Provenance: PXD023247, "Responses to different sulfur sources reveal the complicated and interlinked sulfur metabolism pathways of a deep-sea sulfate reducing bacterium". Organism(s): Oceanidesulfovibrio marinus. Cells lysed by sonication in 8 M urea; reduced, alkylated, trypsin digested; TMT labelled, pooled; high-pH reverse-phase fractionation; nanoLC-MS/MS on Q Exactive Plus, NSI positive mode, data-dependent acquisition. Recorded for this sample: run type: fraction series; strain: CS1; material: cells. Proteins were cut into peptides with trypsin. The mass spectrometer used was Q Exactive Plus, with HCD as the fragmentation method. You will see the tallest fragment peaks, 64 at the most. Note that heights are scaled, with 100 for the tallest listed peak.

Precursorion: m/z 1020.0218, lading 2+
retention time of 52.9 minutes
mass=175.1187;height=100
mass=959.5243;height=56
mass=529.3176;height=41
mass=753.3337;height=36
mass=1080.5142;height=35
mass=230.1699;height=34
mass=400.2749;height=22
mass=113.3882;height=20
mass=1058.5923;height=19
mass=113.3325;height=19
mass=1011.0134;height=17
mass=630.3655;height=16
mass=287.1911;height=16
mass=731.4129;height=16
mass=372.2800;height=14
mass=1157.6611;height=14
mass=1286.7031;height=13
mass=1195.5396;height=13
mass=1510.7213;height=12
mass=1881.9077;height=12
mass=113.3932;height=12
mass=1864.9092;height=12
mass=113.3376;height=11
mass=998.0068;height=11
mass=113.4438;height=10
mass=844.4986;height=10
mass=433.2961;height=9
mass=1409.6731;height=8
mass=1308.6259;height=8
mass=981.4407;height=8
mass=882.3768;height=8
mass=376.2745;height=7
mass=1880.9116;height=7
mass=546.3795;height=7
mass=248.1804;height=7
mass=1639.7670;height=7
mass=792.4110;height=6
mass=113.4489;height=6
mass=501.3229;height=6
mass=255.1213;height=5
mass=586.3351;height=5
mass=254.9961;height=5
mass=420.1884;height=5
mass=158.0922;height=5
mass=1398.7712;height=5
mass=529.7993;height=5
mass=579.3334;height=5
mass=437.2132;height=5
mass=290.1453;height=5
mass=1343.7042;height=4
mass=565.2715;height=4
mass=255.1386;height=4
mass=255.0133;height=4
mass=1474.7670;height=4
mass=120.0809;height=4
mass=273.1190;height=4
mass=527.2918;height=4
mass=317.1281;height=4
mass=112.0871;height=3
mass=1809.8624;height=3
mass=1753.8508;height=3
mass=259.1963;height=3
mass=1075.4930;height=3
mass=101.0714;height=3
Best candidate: [TMT6plex]-GLETTLDVVEGMQFDR
Assignment confidence: 0.99
Calculated monoisotopic mass: 2038.0244 Da; Error: +2.3 ppm; Explained intensity: 75%; Backbone bonds with an ion: 14 of 15; Source protein: Chaperonin GroEL (groL, A0A6P1ZMB9)
Marked peaks: y1 175.1187; y2 290.1453; y3 437.2132; y4 565.2715; y6 753.3337; y7 882.3768; y8 981.4407; y9 1080.5142; y10 1195.5396; y11 1308.6259; y12 1409.6731; y13 1510.7213; y14 1639.7670; b1 287.1911; b2 400.2749; b3 529.3176; b4 630.3655; b5 731.4129; b6 844.4986; b7 959.5243; b8 1058.5923; b9 1157.6611; b10 1286.7031; b12 1474.7670; b15 1864.9092; y1-NH3 158.0922; y2-NH3 273.1190; y3-NH3 420.1884; a1 259.1963; a2 372.2800; a3 501.3229; precursor-H2O++ 1011.0134; int(GMQ) 317.1281; imm(Q) 101.0714; imm(R-NH3) 112.0871; imm(F) 120.0809; cleaved tag 230.1699